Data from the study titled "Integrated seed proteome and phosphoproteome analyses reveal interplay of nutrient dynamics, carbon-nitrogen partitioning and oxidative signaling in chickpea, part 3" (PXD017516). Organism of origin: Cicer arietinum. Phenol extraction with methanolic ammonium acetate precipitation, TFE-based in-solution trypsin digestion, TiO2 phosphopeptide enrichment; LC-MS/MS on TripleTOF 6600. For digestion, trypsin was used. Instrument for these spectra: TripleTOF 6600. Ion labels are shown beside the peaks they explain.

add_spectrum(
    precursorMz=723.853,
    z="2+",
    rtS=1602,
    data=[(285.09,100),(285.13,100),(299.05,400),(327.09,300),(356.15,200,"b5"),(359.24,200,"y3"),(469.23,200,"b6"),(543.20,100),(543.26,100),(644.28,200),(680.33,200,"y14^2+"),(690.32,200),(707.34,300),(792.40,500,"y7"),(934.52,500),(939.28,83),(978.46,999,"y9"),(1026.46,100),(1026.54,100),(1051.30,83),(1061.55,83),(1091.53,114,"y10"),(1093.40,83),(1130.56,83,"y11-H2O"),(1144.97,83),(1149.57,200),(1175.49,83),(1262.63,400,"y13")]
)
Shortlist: {"SPGGGIGEGNFDAIR": "fairly high"}
Molecular formula: C61H95N19O22; Share of listed intensity explained: 48%; Bond coverage: 6 of 14; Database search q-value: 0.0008; From protein: Small ribosomal subunit protein uS15c (LOC101488736, A0A1S3DVU5); Protein positions: 139-153; Precursor neutral mass: 1445.691 Da; Stretches of unproven order: G7-E8, G9-D12, A13-R15